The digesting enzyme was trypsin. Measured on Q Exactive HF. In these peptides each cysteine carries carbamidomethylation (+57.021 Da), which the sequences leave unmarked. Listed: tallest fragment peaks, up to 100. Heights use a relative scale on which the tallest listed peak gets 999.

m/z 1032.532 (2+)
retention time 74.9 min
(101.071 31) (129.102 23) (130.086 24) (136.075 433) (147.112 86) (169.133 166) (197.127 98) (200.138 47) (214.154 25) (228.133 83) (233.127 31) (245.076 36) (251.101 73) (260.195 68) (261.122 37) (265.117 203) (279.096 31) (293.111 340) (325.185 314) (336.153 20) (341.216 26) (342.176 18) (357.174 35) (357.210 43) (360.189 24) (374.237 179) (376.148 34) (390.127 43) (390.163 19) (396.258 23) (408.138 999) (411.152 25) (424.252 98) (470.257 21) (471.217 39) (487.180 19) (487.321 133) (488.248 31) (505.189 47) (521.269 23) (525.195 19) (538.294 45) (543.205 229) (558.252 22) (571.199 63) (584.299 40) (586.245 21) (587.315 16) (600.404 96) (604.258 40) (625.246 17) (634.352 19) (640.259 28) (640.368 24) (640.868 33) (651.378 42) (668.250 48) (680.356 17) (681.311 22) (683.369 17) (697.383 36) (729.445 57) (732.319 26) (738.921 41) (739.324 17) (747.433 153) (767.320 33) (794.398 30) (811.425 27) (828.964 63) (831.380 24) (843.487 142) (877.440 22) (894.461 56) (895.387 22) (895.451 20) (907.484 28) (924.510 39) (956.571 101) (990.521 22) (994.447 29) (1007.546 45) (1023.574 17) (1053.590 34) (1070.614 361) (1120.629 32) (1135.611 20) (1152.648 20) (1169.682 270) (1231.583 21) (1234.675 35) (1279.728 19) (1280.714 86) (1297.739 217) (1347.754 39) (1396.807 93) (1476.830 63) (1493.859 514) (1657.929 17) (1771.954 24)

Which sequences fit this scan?
YEDYPVQVNLNELLNIK (firm)

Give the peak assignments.
m/z 147.112: y1
m/z 260.195: y2
m/z 374.237: y3
m/z 487.321: y4
m/z 600.404: y5
m/z 729.445: y6
m/z 843.487: y7
m/z 956.571: y8
m/z 1070.614: y9
m/z 1169.682: y10
m/z 1297.739: y11
m/z 1396.807: y12
m/z 1493.859: y13
m/z 747.433: y13++
m/z 828.964: y14++
m/z 1771.954: y15
m/z 293.111: b2
m/z 408.138: b3
m/z 571.199: b4
m/z 668.250: b5
m/z 767.320: b6
m/z 994.447: b8
m/z 129.102: y1-H2O
m/z 130.086: y1-NH3
m/z 357.210: y3-NH3
m/z 1053.590: y9-NH3
m/z 1152.648: y10-NH3
m/z 1279.728: y11-H2O
m/z 1280.714: y11-NH3
m/z 640.368: y11-H2O++
m/z 1476.830: y13-NH3
m/z 738.921: y13-NH3++
m/z 390.127: b3-H2O
m/z 265.117: a2
m/z 543.205: a4
m/z 640.259: a5
m/z 739.324: a6
m/z 169.133: internal-PV-CO
m/z 197.127: internal-PV
m/z 200.138: internal-VQ-CO
m/z 228.133: internal-VQ
m/z 233.127: internal-YP-CO
m/z 245.076: internal-ED
m/z 251.101: internal-DY-CO
m/z 261.122: internal-YP
m/z 279.096: internal-DY
m/z 325.185: internal-PVQ
m/z 341.216: internal-LLN
m/z 342.176: internal-QVN
m/z 357.174: internal-LNE
m/z 360.189: internal-YPV
m/z 376.148: internal-DYP
m/z 424.252: internal-PVQV
m/z 470.257: internal-LNEL
m/z 471.217: internal-NLNE
m/z 488.248: internal-YPVQ
m/z 505.189: internal-EDYP
m/z 538.294: internal-PVQVN
m/z 651.378: internal-PVQVNL
m/z 101.071: Imm-Q
m/z 136.075: Imm-Y
m/z 640.868: y11-H2O++ 13C

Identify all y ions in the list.
y1, y2, y3, y4, y5, y6, y7, y8, y9, y10, y11, y12, y13, y14 and y15.

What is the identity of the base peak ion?
m/z 408.138: b3, the first 3 residues (YED), charge 1+.